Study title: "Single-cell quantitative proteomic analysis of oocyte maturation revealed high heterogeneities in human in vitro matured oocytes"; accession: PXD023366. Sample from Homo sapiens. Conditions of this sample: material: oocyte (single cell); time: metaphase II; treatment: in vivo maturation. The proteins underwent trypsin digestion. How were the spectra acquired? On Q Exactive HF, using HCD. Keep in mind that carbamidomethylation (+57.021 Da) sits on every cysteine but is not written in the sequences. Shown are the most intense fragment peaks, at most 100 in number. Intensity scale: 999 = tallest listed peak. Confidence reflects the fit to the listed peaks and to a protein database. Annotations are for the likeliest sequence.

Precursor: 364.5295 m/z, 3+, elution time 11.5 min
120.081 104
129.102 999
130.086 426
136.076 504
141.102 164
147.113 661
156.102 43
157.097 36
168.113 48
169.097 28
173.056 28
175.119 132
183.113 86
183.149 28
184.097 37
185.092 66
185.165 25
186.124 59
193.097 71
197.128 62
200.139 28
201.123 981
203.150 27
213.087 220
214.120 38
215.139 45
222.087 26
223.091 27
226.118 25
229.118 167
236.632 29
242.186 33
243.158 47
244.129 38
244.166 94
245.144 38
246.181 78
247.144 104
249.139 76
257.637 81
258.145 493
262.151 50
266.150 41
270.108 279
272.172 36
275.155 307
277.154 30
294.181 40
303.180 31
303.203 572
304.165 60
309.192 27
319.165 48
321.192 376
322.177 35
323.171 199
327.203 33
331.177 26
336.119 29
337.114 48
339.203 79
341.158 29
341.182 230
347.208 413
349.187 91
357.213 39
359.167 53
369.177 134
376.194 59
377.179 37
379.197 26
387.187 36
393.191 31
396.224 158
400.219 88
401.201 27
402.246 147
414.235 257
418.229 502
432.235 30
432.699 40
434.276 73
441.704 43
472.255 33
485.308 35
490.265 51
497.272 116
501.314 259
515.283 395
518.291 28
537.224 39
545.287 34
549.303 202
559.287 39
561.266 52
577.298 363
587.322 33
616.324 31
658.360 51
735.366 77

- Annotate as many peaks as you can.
    129.102 y1-H2O
  201.123 a2
  147.113 y1
  303.203 y3
  136.076 Y immonium
  418.229 y4
  258.145 y5++
  130.086 y1-NH3
  515.283 y5
  577.298 b5
  270.108 int. PDG
  414.235 b4
  213.087 int. PD
  549.303 a5
  229.118 b2
  396.224 b4-H2O
  369.177 int. PDGV
  497.272 y5-H2O
  349.187 int. KGY
  400.219 y4-H2O
  339.203 b3-H2O
  246.181 y2
  735.366 y7
  249.139 y5-H2O++
  185.092 int. PD-CO
  186.124 int. KG
  559.287 b5-H2O
  357.213 b3
  157.097 int. GV
  242.186 int. LK
  432.235 y8++
  173.056 int. DG
  401.201 y4-NH3

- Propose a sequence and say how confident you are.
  {"DLKGYPDGVK": 0.99}